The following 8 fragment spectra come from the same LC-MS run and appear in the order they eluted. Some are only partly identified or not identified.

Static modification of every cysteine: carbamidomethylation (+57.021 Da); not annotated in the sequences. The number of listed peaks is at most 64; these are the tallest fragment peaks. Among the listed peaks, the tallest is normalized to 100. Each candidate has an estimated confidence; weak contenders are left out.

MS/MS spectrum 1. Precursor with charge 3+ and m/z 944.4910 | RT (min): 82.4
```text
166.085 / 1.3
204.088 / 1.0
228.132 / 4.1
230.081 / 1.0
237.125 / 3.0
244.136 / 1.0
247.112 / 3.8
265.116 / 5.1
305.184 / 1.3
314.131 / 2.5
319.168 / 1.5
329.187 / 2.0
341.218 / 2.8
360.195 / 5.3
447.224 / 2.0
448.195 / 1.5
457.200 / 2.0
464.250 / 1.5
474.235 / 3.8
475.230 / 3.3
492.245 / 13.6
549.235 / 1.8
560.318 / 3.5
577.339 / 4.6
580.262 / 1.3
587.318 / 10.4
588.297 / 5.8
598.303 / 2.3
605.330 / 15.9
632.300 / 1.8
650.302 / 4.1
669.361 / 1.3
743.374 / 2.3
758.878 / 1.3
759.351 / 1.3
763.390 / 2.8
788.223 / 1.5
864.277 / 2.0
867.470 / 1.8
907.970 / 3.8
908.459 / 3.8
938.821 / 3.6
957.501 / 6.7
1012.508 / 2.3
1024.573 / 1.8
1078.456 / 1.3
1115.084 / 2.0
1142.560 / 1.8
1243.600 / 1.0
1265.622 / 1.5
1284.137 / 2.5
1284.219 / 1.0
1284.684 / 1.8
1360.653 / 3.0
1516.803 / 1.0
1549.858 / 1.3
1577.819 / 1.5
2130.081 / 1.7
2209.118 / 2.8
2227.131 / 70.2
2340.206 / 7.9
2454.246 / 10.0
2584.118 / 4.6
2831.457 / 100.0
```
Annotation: a2 at 237.125 | b2-H2O at 247.112 | b2 at 265.116 | int INL at 341.218 | b3-H2O at 360.195 | a4 at 464.250 | b4-H2O at 474.235 | b4 at 492.245 | a5 at 577.339 | b5-H2O at 587.318 | b5-NH3 at 588.297 | b5 at 605.330 | y12^2 at 632.300 | y6 at 650.302 | y14^2 at 758.878 | y7 at 763.390 | y17^2 at 907.970 | parent-NH3^3 at 938.821 | y18^2 at 957.501 | y13 at 1360.653 | y20 at 2130.081 | y21-H2O at 2209.118 | y21 at 2227.131 | y22 at 2340.206 | y23 at 2454.246 | parent at 2831.457
Top hit: YTINLPTDVGQIRPGQDVTITTEDGK
Estimated probability: 0.90
Other contenders: none found
Error: +5.8 ppm
Explained intensity: 80%
Measured neutral mass: 2830.451 Da

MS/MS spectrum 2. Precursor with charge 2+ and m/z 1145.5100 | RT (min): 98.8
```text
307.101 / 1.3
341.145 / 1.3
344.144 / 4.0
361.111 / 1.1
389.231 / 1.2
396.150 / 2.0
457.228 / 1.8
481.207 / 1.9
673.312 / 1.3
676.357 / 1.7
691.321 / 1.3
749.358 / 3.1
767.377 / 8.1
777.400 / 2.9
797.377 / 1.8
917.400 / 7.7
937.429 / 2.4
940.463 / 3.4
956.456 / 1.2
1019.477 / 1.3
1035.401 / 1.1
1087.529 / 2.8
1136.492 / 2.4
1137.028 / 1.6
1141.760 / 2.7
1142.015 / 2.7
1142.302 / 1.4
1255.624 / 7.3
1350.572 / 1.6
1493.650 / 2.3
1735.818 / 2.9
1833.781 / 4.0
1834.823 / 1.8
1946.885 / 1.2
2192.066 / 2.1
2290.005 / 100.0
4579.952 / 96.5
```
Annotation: b3 at 344.144 | b4 at 457.228 | y6 at 676.357 | y7 at 777.400 | b7 at 797.377 | y16^2 at 917.400 | b9-H3PO4 at 937.429 | y8 at 940.463 | b9 at 1035.401 | y9 at 1087.529 | parent-H2O^2 at 1136.492 | y11 at 1255.624 | b12 at 1350.572 | y13 at 1493.650 | y16-H3PO4 at 1735.818 | y16 at 1833.781 | y17 at 1946.885 | parent at 2290.005
Top hit: DLDLPNEGT[Phospho]PAFYTGTEELK
Estimated probability: 0.90
Other contenders: none found
Error: -1.5 ppm
Explained intensity: 53%
Measured neutral mass: 2289.005 Da

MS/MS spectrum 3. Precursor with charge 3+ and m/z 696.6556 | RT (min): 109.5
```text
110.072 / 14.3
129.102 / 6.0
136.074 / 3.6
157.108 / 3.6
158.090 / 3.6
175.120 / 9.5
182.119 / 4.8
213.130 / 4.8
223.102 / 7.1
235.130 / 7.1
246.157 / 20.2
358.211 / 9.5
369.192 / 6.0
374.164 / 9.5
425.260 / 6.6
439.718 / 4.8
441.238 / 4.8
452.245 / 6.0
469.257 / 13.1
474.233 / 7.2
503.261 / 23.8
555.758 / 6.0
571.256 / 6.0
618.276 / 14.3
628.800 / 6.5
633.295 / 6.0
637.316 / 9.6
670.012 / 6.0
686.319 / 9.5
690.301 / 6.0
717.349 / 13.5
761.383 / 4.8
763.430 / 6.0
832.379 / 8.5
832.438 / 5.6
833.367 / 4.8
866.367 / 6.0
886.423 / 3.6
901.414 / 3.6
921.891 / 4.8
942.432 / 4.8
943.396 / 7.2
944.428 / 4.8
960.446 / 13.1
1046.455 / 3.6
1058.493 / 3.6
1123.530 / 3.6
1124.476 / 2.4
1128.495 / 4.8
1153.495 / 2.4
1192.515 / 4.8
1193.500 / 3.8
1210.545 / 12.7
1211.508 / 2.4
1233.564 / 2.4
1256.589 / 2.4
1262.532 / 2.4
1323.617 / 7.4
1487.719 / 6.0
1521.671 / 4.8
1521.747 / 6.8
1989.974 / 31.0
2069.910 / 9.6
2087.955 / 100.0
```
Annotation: imm(Y) at 136.074 | y1-H2O at 157.108 | y1-NH3 at 158.090 | y1 at 175.120 | b4-H3PO4^2 at 235.130 | y2 at 246.157 | b6-H2O^2 at 374.164 | b7^2 at 439.718 | b4-H3PO4 at 469.257 | b8-H2O^2 at 474.233 | y5 at 503.261 | b9-H2O^2 at 555.758 | y6 at 618.276 | b10^2 at 628.800 | b11-H3PO4^2 at 637.316 | b11^2 at 686.319 | y7 at 717.349 | y14^2 at 761.383 | y8 at 832.379 | b16^2 at 921.891 | y9-H2O at 942.432 | y9-NH3 at 943.396 | y9 at 960.446 | y10 at 1123.530 | y11-H2O at 1192.515 | y11-NH3 at 1193.500 | y11 at 1210.545 | b10 at 1256.589 | y12 at 1323.617 | b13-H3PO4 at 1487.719 | y14 at 1521.747 | parent at 2087.955
Top hit: RSRS[Phospho]PTLSYQDVDGAEAR
Estimated probability: 0.80
Other contenders: RS[Phospho]RSPTLSYQDVDGAEAR, probability 0.15
Localization is not certain.
Measured neutral mass: 2086.945 Da

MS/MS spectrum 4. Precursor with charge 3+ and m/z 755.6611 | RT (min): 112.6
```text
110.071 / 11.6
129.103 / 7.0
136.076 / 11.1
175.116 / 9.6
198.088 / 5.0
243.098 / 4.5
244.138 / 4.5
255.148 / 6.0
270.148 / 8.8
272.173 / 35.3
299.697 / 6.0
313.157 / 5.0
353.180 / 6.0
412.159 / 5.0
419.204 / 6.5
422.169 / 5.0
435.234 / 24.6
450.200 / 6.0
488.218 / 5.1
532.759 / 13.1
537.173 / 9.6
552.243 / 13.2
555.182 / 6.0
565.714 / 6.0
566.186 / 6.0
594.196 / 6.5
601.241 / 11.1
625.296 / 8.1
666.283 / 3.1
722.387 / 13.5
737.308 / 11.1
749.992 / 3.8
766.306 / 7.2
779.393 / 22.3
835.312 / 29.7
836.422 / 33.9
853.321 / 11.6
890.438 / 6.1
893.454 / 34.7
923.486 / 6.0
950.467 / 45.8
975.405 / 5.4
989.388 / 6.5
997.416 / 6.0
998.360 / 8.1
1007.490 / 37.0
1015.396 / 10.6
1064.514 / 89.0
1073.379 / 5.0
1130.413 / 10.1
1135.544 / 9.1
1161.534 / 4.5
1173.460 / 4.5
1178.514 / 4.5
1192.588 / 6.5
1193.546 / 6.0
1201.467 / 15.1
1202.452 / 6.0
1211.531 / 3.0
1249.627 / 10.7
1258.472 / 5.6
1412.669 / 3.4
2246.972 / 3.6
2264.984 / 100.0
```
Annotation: imm(Y) at 136.076 | y1 at 175.116 | b2 at 244.138 | y2-NH3 at 255.148 | y2 at 272.173 | b3-H3PO4 at 313.157 | y6-NH3^2 at 353.180 | y3 at 435.234 | b11-H3PO4^2 at 488.218 | y12^2 at 532.759 | b5-H2O at 537.173 | b13-H3PO4^2 at 552.243 | b5 at 555.182 | b12^2 at 565.714 | b6-H2O at 594.196 | b13^2 at 601.241 | y15^2 at 625.296 | b17-H3PO4^2 at 666.283 | y6 at 722.387 | parent-NH3^3 at 749.992 | y7 at 779.393 | b9-H2O at 835.312 | y8 at 836.422 | b9 at 853.321 | y9 at 893.454 | y10 at 950.467 | b23^2 at 997.416 | b10-H2O at 998.360 | y11 at 1007.490 | y12 at 1064.514 | b12 at 1130.413 | y13 at 1135.544 | a13 at 1173.460 | y14 at 1192.588 | b13 at 1201.467 | b14 at 1258.472 | y16 at 1412.669
Top hit: SRS[Phospho]GSGPGSYGGAGGGGGGSSLYPR
Estimated probability: 0.85
Other contenders: SRSGS[Phospho]GPGSYGGAGGGGGGSSLYPR, probability 0.10
Localization is not certain.
Error: +0.3 ppm
Explained intensity: 68%
Measured neutral mass: 2263.961 Da

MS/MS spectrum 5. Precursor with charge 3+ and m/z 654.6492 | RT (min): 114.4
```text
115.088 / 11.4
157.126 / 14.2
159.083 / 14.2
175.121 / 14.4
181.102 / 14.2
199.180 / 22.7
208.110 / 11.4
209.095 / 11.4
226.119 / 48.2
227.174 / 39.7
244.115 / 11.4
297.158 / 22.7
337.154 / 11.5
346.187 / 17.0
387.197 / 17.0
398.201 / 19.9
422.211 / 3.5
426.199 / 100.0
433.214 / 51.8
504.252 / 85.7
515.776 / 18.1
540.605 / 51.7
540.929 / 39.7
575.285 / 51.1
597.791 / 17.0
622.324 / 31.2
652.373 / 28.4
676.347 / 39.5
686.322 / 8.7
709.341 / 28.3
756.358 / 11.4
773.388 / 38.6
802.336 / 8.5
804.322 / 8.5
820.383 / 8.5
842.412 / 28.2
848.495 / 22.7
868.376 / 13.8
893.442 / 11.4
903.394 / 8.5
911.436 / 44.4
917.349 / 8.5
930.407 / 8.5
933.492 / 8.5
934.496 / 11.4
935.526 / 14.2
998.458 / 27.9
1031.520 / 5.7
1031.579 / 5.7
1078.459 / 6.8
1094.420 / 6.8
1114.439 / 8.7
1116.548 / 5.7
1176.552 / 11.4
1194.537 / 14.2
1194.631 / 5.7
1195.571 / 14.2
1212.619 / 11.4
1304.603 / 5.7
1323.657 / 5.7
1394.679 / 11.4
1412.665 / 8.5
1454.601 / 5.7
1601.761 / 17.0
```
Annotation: y1 at 175.121 | a2 at 199.180 | y4-H2O^2 at 208.110 | int PQ at 226.119 | b2 at 227.174 | y5-NH3^2 at 244.115 | y3 at 346.187 | y8^2 at 387.197 | int PQAE at 426.199 | y4 at 433.214 | y5 at 504.252 | y6 at 575.285 | b6 at 652.373 | y7 at 676.347 | y8-NH3 at 756.358 | y8 at 773.388 | y9-H3PO4 at 842.412 | b8 at 848.495 | y17^2 at 868.376 | b9 at 935.526 | y11 at 1114.439 | y13-H3PO4 at 1212.619 | y15-H3PO4 at 1412.665
Top hit: ILPQAEPVSSS[Phospho]PTAASGNR
Estimated probability: 0.80
Other contenders: ILPQAEPVSS[Phospho]SPTAASGNR, probability 0.10; ILPQAEPVS[Phospho]SSPTAASGNR, probability 0.10
Localization is not certain.
Measured neutral mass: 1960.926 Da

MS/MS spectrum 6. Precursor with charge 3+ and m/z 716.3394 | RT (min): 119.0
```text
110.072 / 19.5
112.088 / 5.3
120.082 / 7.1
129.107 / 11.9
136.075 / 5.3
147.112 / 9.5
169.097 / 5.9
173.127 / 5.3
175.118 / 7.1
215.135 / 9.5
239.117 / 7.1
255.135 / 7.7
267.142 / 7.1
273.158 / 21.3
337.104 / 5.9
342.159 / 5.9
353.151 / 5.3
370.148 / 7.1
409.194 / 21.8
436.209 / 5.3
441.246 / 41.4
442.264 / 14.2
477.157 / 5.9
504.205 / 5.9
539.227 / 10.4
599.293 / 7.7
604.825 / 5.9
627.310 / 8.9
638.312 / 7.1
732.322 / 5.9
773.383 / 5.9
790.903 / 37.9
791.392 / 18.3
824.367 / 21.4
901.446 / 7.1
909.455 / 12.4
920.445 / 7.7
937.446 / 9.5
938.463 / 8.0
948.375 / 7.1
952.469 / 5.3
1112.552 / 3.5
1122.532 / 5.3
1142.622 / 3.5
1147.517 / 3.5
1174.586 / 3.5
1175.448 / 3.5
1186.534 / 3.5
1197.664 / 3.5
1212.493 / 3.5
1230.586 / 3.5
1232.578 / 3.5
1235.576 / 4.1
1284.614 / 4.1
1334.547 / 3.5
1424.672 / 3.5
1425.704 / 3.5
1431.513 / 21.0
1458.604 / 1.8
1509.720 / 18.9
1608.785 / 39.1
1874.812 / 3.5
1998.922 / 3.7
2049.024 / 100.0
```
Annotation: imm(H) at 110.072 | imm(R-NH3) at 112.088 | imm(F) at 120.082 | y1 at 147.112 | y3-H3PO4 at 273.158 | b3 at 409.194 | y5-H3PO4 at 441.246 | y5 at 539.227 | b5 at 638.312 | b7 at 824.367 | a8 at 909.455 | b8 at 937.446 | b13 at 1509.720 | b14 at 1608.785
Top hit: RHDTQGELPRDFGVPAS[Phospho]GK
Estimated probability: 0.90
Other contenders: none found
Error: +0.3 ppm
Explained intensity: 36%
Measured neutral mass: 2145.996 Da

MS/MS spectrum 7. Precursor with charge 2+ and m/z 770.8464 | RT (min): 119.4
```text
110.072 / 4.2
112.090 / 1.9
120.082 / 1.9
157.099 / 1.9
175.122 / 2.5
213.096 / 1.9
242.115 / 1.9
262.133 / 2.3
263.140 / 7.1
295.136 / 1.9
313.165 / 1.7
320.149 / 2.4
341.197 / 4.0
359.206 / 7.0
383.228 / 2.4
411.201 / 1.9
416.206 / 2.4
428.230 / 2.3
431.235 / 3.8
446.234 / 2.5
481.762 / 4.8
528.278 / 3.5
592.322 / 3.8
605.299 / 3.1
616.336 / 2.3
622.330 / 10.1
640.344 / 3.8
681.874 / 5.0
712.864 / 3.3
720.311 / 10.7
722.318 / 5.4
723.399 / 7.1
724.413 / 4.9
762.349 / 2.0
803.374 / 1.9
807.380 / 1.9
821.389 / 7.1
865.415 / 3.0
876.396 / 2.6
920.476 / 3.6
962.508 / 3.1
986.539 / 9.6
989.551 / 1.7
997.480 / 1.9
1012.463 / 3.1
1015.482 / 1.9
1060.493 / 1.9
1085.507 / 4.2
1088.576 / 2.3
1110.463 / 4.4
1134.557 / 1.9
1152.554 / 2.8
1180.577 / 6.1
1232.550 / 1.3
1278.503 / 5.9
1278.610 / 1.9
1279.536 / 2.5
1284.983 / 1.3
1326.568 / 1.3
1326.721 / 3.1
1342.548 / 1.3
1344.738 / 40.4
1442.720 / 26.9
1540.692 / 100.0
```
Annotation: y1 at 175.122 | y3-H2O at 341.197 | y3 at 359.206 | b4-H3PO4 at 383.228 | b7^2 at 411.201 | y4-H3PO4 at 428.230 | y9-H3PO4^2 at 481.762 | y6-H3PO4 at 622.330 | y6 at 720.311 | parent-NH3^2 at 762.349 | b7-H2O at 803.374 | b7 at 821.389 | y7 at 876.396 | y9-H3PO4 at 962.508 | b9-H2O at 997.480 | b9 at 1015.482 | y9 at 1060.493 | b11 at 1279.536 | parent at 1540.692
Top hit: LSLS[Phospho]PSRPPS[Phospho]PSR
Estimated probability: 0.75
Other contenders: LS[Phospho]LSPSRPPS[Phospho]PSR, probability 0.20
Localization is not certain.
Measured neutral mass: 1539.678 Da

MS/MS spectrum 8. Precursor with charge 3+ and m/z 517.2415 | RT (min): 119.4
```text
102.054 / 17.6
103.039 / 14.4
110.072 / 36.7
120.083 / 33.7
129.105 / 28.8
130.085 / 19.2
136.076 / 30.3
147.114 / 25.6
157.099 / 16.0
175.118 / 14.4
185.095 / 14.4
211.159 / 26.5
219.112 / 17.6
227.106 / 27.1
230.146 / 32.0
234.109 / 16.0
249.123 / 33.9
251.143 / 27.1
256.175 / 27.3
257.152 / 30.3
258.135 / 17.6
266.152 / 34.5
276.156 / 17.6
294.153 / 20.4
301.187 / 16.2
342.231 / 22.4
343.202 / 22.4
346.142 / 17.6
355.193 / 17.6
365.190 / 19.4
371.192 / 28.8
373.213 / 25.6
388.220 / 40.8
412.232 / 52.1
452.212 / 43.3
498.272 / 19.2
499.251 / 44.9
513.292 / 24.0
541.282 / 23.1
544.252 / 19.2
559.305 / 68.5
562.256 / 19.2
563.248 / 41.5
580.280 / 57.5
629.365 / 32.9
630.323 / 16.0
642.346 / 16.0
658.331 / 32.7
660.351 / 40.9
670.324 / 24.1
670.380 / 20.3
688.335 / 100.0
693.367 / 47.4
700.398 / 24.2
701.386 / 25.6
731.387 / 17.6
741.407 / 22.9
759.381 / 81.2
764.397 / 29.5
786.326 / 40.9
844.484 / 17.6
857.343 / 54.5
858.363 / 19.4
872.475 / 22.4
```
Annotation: imm(E) at 102.054 | imm(F) at 120.083 | y1-H2O at 129.105 | y1-NH3 at 130.085 | y1 at 147.114 | b2 at 256.175 | y2 at 294.153 | y3-CH4SO at 301.187 | y3 at 365.190 | y4-CH4SO at 388.220 | b4-H3PO4 at 412.232 | y4 at 452.212 | b5-H3PO4 at 559.305 | y5-H2O at 562.256 | y5-NH3 at 563.248 | y5 at 580.280 | y6-CH4SO at 629.365 | b6-H3PO4 at 688.335 | y6 at 693.367 | b7-H3PO4 at 759.381 | y7 at 764.397 | b6 at 786.326 | b7 at 857.343 | b8-H3PO4 at 872.475
Top hit: RVSS[Phospho]FEALQSAM[Oxidation]K
Estimated probability: 0.55
Other contenders: RVS[Phospho]SFEALQSAM[Oxidation]K, probability 0.45
Localization is not certain.
Measured neutral mass: 1548.703 Da

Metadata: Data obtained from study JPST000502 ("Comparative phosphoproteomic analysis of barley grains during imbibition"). enzyme=trypsin. MS instrument: TripleTOF 5600.